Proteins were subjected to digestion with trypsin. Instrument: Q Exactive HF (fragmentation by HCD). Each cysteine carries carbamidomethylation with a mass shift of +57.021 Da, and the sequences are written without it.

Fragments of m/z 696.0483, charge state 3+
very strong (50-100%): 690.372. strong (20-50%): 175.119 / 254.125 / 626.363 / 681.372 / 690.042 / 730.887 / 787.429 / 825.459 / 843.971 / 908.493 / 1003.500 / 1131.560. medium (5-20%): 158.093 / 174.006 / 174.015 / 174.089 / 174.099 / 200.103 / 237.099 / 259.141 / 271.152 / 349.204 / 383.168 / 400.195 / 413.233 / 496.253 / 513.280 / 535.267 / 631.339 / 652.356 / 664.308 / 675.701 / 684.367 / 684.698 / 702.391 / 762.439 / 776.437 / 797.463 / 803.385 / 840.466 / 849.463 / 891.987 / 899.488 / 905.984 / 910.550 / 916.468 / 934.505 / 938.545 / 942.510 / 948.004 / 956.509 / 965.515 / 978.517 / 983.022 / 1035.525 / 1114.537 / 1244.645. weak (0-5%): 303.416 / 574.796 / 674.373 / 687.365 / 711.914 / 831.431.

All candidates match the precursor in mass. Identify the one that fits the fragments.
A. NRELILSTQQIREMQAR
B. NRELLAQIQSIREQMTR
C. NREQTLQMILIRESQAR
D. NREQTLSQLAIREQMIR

Option B. Matched b and y ions stand at 10 for A, 22 for B, 6 for C and 6 for D.

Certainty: high
What each peak is: 158.093 y1-NH3, 175.119 y1, 200.103 int AQ, 254.125 b2-NH3, 259.141 y2-NH3, 271.152 b2, 349.204 b6++, 383.168 b3-NH3, 400.195 b3, 413.233 b7++, 496.253 b4-NH3, 513.280 b4, 535.267 y4, 574.796 y9++, 626.363 b5, 631.339 y10++, 664.308 y5, 690.042 parent-H2O+++, 690.372 parent-NH3+++, 711.914 b12++, 730.887 y12++, 776.437 b13++, 787.429 y13++, 797.463 a7, 803.385 y6-NH3, 825.459 b7, 840.466 b14++, 843.971 y14++, 899.488 y15-H2O++, 905.984 b15++, 908.493 y15++, 910.550 a8, 916.468 y7-NH3, 938.545 b8, 948.004 b16-NH3++, 956.509 b16++, 1003.500 y8-NH3, 1131.560 y9-NH3, 1244.645 y10-NH3